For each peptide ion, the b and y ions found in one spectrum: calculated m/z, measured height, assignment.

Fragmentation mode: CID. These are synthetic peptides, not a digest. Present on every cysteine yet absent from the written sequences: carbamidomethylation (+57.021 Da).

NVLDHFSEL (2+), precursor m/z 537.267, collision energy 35
214.119;0.28 = b2
261.145;0.06 = y2
327.203;0.10 = b3
348.177;0.02 = y3
407.198;0.04 = b7++
430.711;0.02 = y7++
442.230;0.02 = b4
471.719;0.29 = b8++
480.245;0.08 = y8++
495.245;0.04 = y4
579.289;0.04 = b5
632.304;0.03 = y5
726.357;0.06 = b6
747.331;0.17 = y6
813.389;0.20 = b7
860.415;1.00 = y7
942.432;0.41 = b8

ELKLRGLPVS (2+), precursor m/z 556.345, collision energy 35
302.171;0.96 = y3
435.282;0.42 = y8++
454.290;0.08 = b8++
472.277;0.08 = y5
484.313;0.04 = b4
491.824;1.00 = y9++
503.824;0.54 = b9++
628.378;0.15 = y6
640.414;0.12 = b5
741.462;0.35 = y7
810.520;1.00 = b7
869.557;0.15 = y8

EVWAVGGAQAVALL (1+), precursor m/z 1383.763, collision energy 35
770.383;0.04 = b8
799.467;0.03 = y9
898.536;0.06 = y10
969.573;0.18 = y11
1068.547;0.39 = b11
1139.584;0.38 = b12
1155.652;0.03 = y12
1252.668;1.00 = b13

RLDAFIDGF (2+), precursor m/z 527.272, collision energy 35
166.086;0.21 = y1
223.108;0.21 = y2
228.632;0.01 = b4++
270.192;0.01 = b2
302.166;0.04 = b5++
338.135;0.36 = y3
358.708;0.09 = b6++
385.219;0.03 = b3
416.222;0.05 = b7++
444.732;0.22 = b8++
451.219;0.20 = y4
456.257;0.10 = b4
598.287;0.06 = y5
603.325;0.62 = b5
669.324;0.01 = y6
716.409;1.00 = b6
831.436;0.42 = b7
888.457;0.49 = b8